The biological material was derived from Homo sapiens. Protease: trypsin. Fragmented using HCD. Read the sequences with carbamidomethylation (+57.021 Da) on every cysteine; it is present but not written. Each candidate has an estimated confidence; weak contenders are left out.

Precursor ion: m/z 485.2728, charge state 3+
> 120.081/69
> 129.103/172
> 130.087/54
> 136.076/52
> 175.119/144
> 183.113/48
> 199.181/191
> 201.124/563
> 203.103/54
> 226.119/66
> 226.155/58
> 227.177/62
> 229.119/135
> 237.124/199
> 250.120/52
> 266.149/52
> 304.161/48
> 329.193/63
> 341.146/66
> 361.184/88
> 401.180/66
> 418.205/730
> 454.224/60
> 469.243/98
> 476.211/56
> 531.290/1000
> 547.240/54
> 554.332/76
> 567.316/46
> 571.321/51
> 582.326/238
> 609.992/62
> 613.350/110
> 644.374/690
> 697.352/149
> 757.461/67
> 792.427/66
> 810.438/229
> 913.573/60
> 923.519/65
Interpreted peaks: 175.119 y1, 304.161 y2, 418.205 y3, 531.290 y4, 266.149 y4^2+, 644.374 y5, 757.461 y6, 613.350 y10^2+, 229.119 b2, 582.326 b5, 697.352 b6, 810.438 b7, 923.519 b8, 401.180 y3-NH3, 792.427 b7-H2O, 567.316 b10-NH3^2+, 201.124 a2, 554.332 a5, 199.181 int(LL-CO), 226.119 int(PQ), 226.155 int(KP), 227.177 int(LL), 341.146 int(PQN(deam)), 469.243 int(KPQN(deam))
Potential peptides:
1. DLKPQN(deam)LLINER: 95%
Modified residues: deamidation on N6; Matched intensity: 81%; Backbone bonds with an ion: 8 of 11; Precursor neutral mass: 1452.797 Da